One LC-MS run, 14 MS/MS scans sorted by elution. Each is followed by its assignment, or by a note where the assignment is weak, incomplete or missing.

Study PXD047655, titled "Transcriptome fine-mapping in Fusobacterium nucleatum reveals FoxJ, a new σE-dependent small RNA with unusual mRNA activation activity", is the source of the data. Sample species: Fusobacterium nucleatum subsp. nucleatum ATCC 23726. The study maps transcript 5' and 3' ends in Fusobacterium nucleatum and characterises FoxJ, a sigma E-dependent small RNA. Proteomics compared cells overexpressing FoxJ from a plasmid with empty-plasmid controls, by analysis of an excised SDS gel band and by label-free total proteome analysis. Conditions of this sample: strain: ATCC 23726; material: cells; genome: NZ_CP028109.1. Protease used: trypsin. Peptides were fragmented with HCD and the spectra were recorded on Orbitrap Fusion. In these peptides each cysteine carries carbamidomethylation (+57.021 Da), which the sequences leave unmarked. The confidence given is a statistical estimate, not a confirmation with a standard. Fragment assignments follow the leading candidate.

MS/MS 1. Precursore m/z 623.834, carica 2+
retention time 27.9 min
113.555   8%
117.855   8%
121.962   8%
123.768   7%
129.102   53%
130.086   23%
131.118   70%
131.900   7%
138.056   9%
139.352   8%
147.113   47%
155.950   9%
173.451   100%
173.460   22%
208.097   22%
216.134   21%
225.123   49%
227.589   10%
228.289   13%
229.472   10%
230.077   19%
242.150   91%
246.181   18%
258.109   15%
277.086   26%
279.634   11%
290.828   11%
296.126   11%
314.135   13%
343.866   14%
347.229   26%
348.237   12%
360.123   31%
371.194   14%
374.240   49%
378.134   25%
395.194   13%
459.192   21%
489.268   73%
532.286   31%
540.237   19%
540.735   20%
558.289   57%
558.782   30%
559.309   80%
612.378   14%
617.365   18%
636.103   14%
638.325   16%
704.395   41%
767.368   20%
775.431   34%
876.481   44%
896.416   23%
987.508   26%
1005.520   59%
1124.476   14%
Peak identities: 147.113 y1 +K, 374.240 y3 +NI, 489.268 y4 +N[Deamidated], 617.365 y5 +K, 704.395 y6 +S, 775.431 y7 +A, 876.481 y8 +T, 1005.520 y9 +E, 242.150 b2 +LQ, 371.194 b3 +E, 129.102 y1-H2O, 130.086 y1-NH3, 987.508 y9-H2O, 558.289 y10-H2O++, 558.782 y10-NH3++, 225.123 b2-NH3, 216.134 int. SK, 230.077 int. N[Deamidated]N, 258.109 int. QE
Peptide candidates:
1. LQETASKN[Deamidated]NIK - 98%

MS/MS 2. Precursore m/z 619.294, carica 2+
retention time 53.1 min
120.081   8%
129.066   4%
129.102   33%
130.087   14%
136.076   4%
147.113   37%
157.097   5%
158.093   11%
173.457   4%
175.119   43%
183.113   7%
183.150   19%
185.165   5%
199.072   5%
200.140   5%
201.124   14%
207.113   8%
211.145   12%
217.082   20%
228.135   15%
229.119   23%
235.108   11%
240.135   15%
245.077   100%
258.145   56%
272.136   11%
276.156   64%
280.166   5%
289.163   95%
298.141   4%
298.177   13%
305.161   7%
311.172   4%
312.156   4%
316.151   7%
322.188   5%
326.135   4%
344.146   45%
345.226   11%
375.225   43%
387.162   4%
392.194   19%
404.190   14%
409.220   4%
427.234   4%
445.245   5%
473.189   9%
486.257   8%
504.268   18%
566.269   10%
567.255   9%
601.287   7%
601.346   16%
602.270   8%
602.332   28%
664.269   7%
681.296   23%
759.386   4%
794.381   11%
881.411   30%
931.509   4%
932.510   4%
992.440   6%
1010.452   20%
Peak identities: 175.119 y1 +R, 289.163 y2 +N, 404.190 y3 +N[Deamidated], 567.255 y4 +Y, 681.296 y5 +N, 794.381 y6 +L, 881.411 y7 +S, 1010.452 y8 +E, 129.066 b2 +AG, 228.135 b3 +V, 158.093 y1-NH3, 272.136 y2-NH3, 387.162 y3-NH3, 664.269 y5-NH3, 992.440 y8-H2O, 200.140 a3, 298.141 int. VES-H2O, 316.151 int. VES, 136.076 immonium Y
Peptide candidates:
1. AGVESLNYN[Deamidated]NR - 98%

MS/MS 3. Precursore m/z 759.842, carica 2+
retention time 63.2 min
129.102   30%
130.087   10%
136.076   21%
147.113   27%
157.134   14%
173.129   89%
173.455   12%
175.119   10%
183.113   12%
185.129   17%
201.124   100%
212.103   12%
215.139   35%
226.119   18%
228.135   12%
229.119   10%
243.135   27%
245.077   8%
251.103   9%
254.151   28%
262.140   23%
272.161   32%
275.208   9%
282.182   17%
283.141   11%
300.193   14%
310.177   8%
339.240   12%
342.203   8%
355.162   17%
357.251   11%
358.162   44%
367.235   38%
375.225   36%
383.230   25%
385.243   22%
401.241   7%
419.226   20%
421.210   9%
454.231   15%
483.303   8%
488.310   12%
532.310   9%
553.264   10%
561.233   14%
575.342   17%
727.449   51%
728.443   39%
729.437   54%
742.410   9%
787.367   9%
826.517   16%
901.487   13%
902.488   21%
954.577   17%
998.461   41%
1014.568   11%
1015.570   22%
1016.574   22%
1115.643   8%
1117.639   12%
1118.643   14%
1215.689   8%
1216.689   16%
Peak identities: 147.113 y1 +K, 310.177 y2 +Y, 553.264 y4 +N[Deamidated]Q, 787.367 y6 +AY, 998.461 y8 +PN, 243.135 b2 +IE, 358.162 b3 +D, 129.102 y1-H2O, 130.087 y1-NH3, 421.210 y3-NH3, 215.139 a2, 136.076 immonium Y
Peptide candidates:
1. IEDYPNAYN[Deamidated]QYK - 90%
2. IEDYPNAYNQ[Deamidated]YK - 10%

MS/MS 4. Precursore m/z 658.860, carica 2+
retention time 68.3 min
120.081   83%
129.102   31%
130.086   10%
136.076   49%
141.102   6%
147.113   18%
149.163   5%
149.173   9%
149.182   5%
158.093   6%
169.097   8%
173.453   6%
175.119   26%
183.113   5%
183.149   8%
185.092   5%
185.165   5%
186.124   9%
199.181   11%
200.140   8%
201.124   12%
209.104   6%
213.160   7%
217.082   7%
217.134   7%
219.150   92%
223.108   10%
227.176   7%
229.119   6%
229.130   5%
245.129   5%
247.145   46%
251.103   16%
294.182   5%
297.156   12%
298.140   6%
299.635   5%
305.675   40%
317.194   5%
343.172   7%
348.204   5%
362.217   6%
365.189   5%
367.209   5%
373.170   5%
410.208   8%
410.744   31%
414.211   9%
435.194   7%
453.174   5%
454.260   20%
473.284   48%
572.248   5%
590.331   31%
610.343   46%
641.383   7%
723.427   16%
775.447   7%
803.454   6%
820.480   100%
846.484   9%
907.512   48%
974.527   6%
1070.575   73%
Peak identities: 175.119 y1 +R, 317.194 y3 +AA, 473.284 y5 +GV, 610.343 y6 +H, 305.675 y6++, 723.427 y7 +L, 362.217 y7++, 820.480 y8 +P, 410.744 y8++, 907.512 y9 +S, 454.260 y9++, 1070.575 y10 +Y, 247.145 b2 +FV, 410.208 b3 +Y, 158.093 y1-NH3, 803.454 y8-NH3, 219.150 a2, 185.092 int. SP, 223.108 int. YS-CO, 251.103 int. YS, 348.204 int. PLH, 120.081 immonium F, 136.076 immonium Y
Peptide candidates:
1. FVYSPLHGVAAR - 99%

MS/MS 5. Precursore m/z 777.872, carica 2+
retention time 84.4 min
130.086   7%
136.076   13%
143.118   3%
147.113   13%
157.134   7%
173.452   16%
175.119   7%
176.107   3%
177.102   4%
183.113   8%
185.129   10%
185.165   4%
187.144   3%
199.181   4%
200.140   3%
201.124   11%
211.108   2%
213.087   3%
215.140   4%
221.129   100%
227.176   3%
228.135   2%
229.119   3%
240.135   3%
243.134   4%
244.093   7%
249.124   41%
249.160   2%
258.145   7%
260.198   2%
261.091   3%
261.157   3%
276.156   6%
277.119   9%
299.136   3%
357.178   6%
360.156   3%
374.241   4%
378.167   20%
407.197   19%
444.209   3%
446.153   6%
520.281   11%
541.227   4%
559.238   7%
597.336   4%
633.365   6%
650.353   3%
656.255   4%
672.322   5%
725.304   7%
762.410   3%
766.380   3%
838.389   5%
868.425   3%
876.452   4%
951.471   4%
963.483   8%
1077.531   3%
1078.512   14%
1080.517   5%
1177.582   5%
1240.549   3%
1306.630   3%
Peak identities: 147.113 y1 +K, 276.156 y2 +E, 407.197 y3 +M, 520.281 y4 +I, 633.365 y5 +L, 762.410 y6 +E, 876.452 y7 +N, 963.483 y8 +S, 1078.512 y9 +N[Deamidated], 1177.582 y10 +V, 1306.630 y11 +E, 249.124 b2 +TF, 378.167 b3 +E, 130.086 y1-NH3, 258.145 y2-H2O, 360.156 b3-H2O, 221.129 a2, 199.181 int. LI-CO, 201.124 int. EV-CO, 211.108 int. EV-H2O, 215.140 int. EL-CO, 227.176 int. LI, 229.119 int. EV, 243.134 int. EL, 244.093 int. NE, 261.091 int. ME, 277.119 int. FE, 357.178 int. NEL, 444.209 int. SNEL, 446.153 int. N[Deamidated]SNE
Peptide candidates:
1. TFEVN[Deamidated]SNELIMEK - 99%

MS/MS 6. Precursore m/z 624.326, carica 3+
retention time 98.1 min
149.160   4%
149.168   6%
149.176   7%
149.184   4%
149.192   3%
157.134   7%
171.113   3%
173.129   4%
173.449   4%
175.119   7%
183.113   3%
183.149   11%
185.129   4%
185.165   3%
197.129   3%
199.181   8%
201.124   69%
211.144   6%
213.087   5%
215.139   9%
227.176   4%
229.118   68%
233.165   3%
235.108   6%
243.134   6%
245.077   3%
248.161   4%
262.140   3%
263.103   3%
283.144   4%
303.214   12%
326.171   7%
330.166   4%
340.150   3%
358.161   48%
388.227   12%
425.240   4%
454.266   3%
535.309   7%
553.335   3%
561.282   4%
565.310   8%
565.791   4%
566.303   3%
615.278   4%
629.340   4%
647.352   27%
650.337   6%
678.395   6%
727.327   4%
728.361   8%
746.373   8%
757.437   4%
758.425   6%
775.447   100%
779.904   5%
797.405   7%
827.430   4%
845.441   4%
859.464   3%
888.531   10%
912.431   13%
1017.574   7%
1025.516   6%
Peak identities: 248.161 y2 +TK, 535.309 y5 +SSL, 650.337 y6 +D, 797.405 y7 +F, 912.431 y8 +D, 1025.516 y9 +I, 746.373 b6, 845.441 b7 +V, 615.278 b5-H2O, 728.361 b6-H2O, 827.430 b7-H2O
Peptide candidates:
1. EYKPDIVIDFDSSLTK at M+1 - 90%

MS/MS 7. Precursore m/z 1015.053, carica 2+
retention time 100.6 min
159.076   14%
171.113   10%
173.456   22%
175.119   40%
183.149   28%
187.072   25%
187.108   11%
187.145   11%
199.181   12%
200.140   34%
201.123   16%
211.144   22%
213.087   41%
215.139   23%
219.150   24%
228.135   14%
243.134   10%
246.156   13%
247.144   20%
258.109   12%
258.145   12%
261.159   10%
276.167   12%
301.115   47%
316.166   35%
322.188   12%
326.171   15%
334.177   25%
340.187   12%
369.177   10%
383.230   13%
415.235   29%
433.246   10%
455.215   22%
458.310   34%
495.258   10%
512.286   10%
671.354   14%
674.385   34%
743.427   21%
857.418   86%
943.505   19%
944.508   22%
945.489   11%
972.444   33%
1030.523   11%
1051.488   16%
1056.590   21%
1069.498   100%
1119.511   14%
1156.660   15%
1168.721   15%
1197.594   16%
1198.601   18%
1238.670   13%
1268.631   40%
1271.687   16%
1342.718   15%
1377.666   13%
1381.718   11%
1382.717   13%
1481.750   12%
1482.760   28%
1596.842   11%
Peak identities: 175.119 y1 +R, 322.188 y2 +F, 671.354 y5 +VYS, 857.418 y7 +GE, 972.444 y8 +N[Deamidated], 1069.498 y9 +P, 1197.594 y10 +K, 1268.631 y11 +A, 1381.718 y12 +L, 1482.760 y13 +T, 247.144 b2 +FV, 334.177 b3 +S, 433.246 b4 +V, 1051.488 y9-H2O, 316.166 b3-H2O, 415.235 b4-H2O, 219.150 a2, 1198.601 y10 M+1, 1382.717 y12 M+1
Peptide candidates:
1. FVSVITLAKPN[Deamidated]GEVYSFR at M+1 - 90%

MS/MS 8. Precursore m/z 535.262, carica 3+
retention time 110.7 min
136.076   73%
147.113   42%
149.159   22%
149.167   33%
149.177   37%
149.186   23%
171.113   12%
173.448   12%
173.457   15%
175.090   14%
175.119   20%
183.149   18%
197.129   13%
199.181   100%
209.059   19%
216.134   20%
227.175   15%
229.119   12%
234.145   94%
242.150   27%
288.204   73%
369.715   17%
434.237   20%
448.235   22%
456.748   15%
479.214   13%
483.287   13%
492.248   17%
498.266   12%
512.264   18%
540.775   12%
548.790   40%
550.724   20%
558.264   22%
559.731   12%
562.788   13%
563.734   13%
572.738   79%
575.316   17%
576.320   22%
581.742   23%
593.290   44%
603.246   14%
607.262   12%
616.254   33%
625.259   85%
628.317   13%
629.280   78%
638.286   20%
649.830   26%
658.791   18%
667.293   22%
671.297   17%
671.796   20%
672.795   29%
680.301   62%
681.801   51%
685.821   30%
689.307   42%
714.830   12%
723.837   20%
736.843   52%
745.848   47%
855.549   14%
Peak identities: no assignments
Peptide candidates: unknown

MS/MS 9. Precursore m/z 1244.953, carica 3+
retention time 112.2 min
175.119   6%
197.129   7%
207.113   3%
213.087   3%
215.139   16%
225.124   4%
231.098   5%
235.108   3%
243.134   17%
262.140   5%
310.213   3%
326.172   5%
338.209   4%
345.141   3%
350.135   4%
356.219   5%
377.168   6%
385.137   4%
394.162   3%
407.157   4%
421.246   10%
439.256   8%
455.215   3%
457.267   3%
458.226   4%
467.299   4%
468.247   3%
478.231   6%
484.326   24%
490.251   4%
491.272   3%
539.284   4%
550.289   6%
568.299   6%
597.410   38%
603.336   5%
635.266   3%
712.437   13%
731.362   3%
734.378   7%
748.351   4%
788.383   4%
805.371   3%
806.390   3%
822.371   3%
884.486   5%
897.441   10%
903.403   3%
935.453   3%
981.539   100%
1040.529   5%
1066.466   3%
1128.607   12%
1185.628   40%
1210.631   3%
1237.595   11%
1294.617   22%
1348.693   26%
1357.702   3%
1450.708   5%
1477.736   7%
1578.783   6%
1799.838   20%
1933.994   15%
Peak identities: 175.119 y1 +R, 484.326 y4 +PVI, 597.410 y5 +I, 712.437 y6 +D, 884.486 y8 +GD, 981.539 y9 +P, 491.272 y9++, 1128.607 y10 +F, 1185.628 y11 +G, 1348.693 y12 +Y, 1477.736 y13 +E, 1578.783 y14 +T, 1933.994 y17 +ELL, 467.299 y4-NH3, 1294.617 b22-NH3++, 197.129 int. PV, 213.087 int. TE-H2O, 215.139 int. LT, 225.124 int. EL-H2O, 231.098 int. TE, 243.134 int. EL, 310.213 int. IPV, 326.172 int. DIP, 338.209 int. ELL-H2O, 350.135 int. EYG, 356.219 int. ELL, 385.137 int. PGDD, 394.162 int. TEY, 457.267 int. ELLT
Peptide candidates:
1. VDDEELLELVEMEVRELLTEYGFPGDDIPVIR - 90%

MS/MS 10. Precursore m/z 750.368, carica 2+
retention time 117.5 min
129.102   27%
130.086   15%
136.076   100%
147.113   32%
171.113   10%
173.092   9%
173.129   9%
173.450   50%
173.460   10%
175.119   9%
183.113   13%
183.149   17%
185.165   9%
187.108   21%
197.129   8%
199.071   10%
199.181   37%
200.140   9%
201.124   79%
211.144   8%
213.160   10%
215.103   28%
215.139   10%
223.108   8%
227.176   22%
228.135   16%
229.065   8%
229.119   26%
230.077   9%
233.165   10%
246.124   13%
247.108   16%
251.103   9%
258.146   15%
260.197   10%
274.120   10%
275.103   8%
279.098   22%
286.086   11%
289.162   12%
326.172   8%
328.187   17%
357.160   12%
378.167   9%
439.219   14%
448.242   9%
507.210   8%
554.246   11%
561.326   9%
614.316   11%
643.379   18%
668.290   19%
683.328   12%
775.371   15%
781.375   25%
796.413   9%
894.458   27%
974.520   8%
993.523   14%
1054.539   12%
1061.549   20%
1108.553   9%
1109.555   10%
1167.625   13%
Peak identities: 147.113 y1 +K, 439.219 y3 +YE, 554.246 y4 +D, 668.290 y5 +N, 781.375 y6 +L, 894.458 y7 +L, 993.523 y8 +V, 1108.553 y9 +D, 229.119 b2 +N[Deamidated]L, 507.210 b4 +YD, 129.102 y1-H2O, 130.086 y1-NH3, 258.146 y2-H2O, 201.124 a2, 328.187 int. DVL, 378.167 int. YDV, 136.076 immonium Y, 1109.555 y9 M+1
Peptide candidates:
1. N[Deamidated]LYDVLLNDYEK - 98%

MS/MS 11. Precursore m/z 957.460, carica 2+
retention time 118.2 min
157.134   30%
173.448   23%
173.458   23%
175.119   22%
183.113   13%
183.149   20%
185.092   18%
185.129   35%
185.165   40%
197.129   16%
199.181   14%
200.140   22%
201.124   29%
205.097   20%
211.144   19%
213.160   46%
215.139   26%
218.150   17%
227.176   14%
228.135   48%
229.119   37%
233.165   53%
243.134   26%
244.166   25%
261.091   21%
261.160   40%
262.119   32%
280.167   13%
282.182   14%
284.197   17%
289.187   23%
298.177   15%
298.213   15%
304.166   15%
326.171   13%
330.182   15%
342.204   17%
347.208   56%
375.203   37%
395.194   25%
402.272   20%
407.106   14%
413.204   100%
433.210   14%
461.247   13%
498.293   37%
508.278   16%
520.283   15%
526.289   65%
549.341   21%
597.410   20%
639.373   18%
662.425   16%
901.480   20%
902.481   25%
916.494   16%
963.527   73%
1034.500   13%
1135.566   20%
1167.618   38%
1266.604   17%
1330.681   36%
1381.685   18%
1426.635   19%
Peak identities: 218.150 y2 +AK, 289.187 y3 +A, 402.272 y4 +L, 549.341 y5 +F, 662.425 y6 +L, 1135.566 y10, 1266.604 y11 +M, 1426.635 y12 +C, 228.135 b3 +IGG, 375.203 b4 +F, 201.124 y2-NH3, 200.140 a3, 347.208 a4
Peptide candidates:
1. IGGFLCMNDEDLFLAAK - 99%

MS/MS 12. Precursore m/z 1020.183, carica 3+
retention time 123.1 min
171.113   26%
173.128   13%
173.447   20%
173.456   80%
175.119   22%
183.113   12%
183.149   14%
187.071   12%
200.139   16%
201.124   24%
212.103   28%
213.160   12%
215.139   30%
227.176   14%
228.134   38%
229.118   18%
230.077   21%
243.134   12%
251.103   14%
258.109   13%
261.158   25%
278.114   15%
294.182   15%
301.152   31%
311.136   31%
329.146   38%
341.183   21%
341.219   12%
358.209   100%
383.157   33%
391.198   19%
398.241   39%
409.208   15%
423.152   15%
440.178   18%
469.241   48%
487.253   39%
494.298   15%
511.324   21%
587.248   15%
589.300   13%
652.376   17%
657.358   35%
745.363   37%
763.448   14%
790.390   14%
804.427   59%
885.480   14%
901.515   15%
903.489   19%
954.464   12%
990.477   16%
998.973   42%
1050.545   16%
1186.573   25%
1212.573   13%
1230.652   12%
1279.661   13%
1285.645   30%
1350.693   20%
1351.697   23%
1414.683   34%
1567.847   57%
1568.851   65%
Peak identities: 261.158 y2 +NK, 358.209 y3 +P, 487.253 y4 +E, 657.358 y6 +GI, 804.427 y7 +F, 903.489 y8 +V, 1186.573 y11 +N[Ammonia-loss]DA, 1285.645 y12 +V, 1414.683 y13 +E, 171.113 b2 +AV, 398.241 b4 +LN, 511.324 b5 +I, 901.515 b8 +YNL, 341.183 y3-NH3, 469.241 y4-H2O, 885.480 y8-H2O, 494.298 b5-NH3, 258.109 int. AGE, 341.219 int. LNI, 383.157 int. VN[Ammonia-loss]DA, 391.198 int. NIY
Peptide candidates:
1. AVLNIYNLAGEQTGTVEVN[Ammonia-loss]DAVFGIEPNK - 40%

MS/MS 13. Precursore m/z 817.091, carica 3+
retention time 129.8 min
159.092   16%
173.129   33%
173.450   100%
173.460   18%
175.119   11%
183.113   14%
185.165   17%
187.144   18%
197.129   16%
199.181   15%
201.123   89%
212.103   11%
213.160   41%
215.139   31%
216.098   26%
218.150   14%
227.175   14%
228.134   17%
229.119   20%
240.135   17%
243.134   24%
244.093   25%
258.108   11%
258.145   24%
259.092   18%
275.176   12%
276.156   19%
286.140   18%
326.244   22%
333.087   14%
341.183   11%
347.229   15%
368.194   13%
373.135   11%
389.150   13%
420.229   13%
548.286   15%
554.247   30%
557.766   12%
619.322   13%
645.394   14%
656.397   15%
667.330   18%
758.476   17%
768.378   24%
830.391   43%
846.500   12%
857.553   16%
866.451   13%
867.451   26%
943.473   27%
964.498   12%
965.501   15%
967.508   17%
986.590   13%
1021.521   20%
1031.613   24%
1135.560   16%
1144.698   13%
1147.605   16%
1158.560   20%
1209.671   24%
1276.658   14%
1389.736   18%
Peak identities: 276.156 y2 +EK, 554.247 y4 +YD, 667.330 y5 +I, 768.378 y6 +T, 867.451 y7 +V, 964.498 y8 +P, 1021.521 y9 +G, 1135.560 y10 +N, 201.123 b2 +IS, 258.145 y2-H2O, 1158.560 y21-NH3++, 183.113 b2-H2O, 173.129 a2, 286.140 int. LDG, 368.194 int. NGPV, 965.501 y8 M+1
Peptide candidates:
1. ISTTFSYLDGLLNGPVTIYDEK at M+3 - 90%

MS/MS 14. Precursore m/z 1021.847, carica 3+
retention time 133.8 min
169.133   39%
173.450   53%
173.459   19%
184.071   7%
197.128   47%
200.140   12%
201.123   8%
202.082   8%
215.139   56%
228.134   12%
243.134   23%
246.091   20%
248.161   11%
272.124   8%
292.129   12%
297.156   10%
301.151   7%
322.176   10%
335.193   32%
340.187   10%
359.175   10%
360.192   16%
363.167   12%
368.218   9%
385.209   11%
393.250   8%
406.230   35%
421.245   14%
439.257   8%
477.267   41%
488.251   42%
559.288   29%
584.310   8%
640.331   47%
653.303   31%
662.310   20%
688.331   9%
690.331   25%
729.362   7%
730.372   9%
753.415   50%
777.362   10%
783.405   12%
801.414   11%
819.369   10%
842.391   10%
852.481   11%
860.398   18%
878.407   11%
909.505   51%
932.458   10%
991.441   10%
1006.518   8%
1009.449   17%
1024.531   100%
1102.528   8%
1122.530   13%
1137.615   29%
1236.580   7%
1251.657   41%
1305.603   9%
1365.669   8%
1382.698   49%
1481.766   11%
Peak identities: 248.161 y2 +TK, 335.193 y3 +S, 406.230 y4 +A, 477.267 y5 +A, 640.331 y6 +Y, 753.415 y7 +L, 852.481 y8 +V, 909.505 y9 +G, 1024.531 y10 +D, 1137.615 y11 +I, 1251.657 y12 +N, 1382.698 y13 +M, 1481.766 y14 +V, 243.134 b2 +EI, 340.187 b3 +P, 439.257 b4 +V, 730.372 b6 +YQ, 801.414 b7 +A, 932.458 b8 +M, 1006.518 y10-H2O, 1365.669 y13-NH3, 1122.530 y21-H2O++, 322.176 b3-H2O, 421.245 b4-H2O, 584.310 b5-H2O, 783.405 b7-H2O, 1102.528 b10-H2O, 215.139 a2, 169.133 int. PV-CO, 184.071 int. NS-H2O, 197.128 int. PV, 200.140 int. LN-CO, 202.082 int. NS, 228.134 int. LN, 246.091 int. MN, 272.124 int. DGV, 292.129 int. YQ, 301.151 int. NSV, 359.175 int. MNI, 360.192 int. PVY, 363.167 int. YQA, 385.209 int. IDGV, 488.251 int. PVYQ, 559.288 int. PVYQA, 690.331 int. PVYQAM
Peptide candidates:
1. EIPVYQAMSTM[Oxidation]LNSVMNIDGVLYAASTK at M+1 - 80%
2. EIPVYQAMSTM[Oxidation]LN[Deamidated]SVMNIDGVLYAASTK - 5%